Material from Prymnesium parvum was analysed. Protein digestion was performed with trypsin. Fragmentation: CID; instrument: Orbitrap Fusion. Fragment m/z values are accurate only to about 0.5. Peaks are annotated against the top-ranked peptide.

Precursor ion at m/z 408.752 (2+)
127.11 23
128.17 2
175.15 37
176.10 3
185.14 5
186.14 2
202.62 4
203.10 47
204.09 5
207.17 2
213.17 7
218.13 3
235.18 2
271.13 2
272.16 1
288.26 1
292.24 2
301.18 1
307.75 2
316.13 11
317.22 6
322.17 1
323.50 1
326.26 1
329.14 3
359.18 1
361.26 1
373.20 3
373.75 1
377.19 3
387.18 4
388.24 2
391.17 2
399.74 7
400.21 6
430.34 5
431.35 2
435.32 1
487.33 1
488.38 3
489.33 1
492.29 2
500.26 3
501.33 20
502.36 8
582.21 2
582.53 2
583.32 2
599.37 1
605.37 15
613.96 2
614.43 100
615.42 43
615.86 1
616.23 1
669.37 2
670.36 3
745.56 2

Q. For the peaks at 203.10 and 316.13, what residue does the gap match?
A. Here the gap is 113.03, a match for leucine or isoleucine (L/I) with its residue mass of 113.08.

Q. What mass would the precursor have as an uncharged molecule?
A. 815.489 Da = 2 × (m/z − 1.00728).

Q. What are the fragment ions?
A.
175.15: a2
185.14: b2-H2O
203.10: b2
218.13: y2
316.13: b3
317.22: y3
373.20: y7(2+)
387.18: b4
399.74: p-H2O(2+)
430.34: y4
431.35: y4 13C
500.26: b5
501.33: y5
502.36: y5 13C
614.43: y6
615.42: y6 13C
670.36: b7

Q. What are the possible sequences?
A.
#1 AMLALVAK: 99%

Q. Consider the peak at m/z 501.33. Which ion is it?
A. m/z 501.33 is due to y5, that is, the last 5 residues (ALVAK), charge 1+.

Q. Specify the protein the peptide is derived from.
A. Adenylyl cyclase-associated protein (AB1Y20_016972, A0AB34ICX8), residues 88 to 95.

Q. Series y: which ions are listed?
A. y2, y3, y4, y5, y6 and y7.